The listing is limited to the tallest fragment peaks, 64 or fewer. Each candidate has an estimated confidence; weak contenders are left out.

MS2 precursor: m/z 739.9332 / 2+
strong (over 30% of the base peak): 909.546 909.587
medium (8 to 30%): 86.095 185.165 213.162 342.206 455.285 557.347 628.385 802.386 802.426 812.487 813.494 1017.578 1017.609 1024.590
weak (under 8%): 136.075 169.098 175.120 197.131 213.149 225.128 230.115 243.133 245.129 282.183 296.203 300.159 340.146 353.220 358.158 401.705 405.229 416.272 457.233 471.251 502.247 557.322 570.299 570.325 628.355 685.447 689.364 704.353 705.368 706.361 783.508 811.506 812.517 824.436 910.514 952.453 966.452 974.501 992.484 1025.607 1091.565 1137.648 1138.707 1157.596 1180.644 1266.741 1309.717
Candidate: VLELDPALAPVVSR [near certain]
Modifications: none
Chemical formula: C67H115N17O20
Explained intensity: 51%
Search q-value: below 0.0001
Protein: AH receptor-interacting protein (AIP, O00170)
Position in protein: 291-304
Residues whose order the peaks leave open: V1-L2, A7-L8, P10-S13
Marked peaks: 86.095 immonium L/I, 169.098 PA internal, 175.120 y1, 185.165 a2, 197.131 PV internal, 213.162 b2, 245.129 y2-17, 282.183 PAL internal, 342.206 b3, 353.220 PALA internal, 455.285 b4, 471.251 LELD internal, 557.347 y5, 570.325 b5, 628.385 y6, 812.487 y8, 909.546 y9, 1024.590 y10, 1137.648 y11, 1266.741 y12

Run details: Species sampled: Homo sapiens. The enzyme used for digestion was trypsin. These spectra were measured on TripleTOF 5600.